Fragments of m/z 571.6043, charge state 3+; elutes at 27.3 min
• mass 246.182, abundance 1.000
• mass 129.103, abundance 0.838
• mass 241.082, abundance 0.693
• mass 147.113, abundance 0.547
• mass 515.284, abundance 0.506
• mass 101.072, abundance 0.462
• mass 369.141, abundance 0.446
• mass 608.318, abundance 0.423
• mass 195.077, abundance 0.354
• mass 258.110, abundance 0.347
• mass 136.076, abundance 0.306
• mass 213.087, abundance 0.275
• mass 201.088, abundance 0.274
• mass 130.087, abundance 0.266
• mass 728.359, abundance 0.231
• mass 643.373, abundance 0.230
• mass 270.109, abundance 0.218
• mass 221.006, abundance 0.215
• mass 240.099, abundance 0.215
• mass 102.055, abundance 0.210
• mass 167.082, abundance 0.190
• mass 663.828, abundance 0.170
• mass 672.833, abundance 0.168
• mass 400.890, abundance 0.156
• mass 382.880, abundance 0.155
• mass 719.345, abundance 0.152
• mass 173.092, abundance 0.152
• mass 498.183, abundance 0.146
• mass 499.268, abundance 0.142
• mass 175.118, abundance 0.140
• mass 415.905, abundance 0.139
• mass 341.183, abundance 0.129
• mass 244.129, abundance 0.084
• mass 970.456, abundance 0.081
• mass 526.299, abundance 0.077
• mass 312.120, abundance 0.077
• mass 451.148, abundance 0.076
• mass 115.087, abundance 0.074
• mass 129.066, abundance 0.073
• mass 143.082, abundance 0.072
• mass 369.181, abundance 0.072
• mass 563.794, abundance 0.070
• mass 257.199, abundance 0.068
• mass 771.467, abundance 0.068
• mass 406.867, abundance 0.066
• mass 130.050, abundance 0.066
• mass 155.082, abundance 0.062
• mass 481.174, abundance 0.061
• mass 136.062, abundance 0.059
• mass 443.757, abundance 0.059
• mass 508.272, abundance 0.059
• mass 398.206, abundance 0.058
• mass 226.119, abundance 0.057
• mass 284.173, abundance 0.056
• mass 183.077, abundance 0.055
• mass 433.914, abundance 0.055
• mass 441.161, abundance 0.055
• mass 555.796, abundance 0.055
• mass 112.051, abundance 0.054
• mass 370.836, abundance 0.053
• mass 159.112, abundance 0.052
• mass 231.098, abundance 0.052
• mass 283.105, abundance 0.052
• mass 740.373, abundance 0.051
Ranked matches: {"(pyro)-QEQEAEEDKKPGDVK": "very high"}
Mods: cyclisation to pyroglutamate on the N-terminus; Chemical formula: C71H113N19O30; Calculated mass: 1711.7901 Da; Matched intensity: 72%; Precursor neutral mass: 1711.791 Da
Ion assignments:
* 101.07 = imm Q
* 102.06 = imm E
* 129.10 = y1-H2O
* 130.09 = y1-NH3
* 147.11 = y1
* 155.08 = int PG
* 173.09 = int EA-CO
* 183.08 = int EA-H2O
* 201.09 = int EA
* 213.09 = a2
* 240.10 = int EQ-H2O
* 241.08 = b2
* 244.13 = int DK
* 246.18 = y2
* 257.20 = int KK
* 258.11 = int EQ
* 270.11 = int PGD
* 369.14 = b3
* 398.21 = int KPGD
* 443.76 = y8++
* 498.18 = b4
* 499.27 = y9-H2O++
* 508.27 = y9++
* 515.28 = y5
* 563.79 = y10-H2O++
* 608.32 = y11++
* 643.37 = y6
* 663.83 = y12-H2O++
* 672.83 = y12++
* 728.36 = y13-NH3++
* 771.47 = y7

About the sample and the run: Organism of origin: Drosophila melanogaster. Proteolysis was carried out with trypsin. Acquisition details: instrument Q Exactive, fragmentation HCD.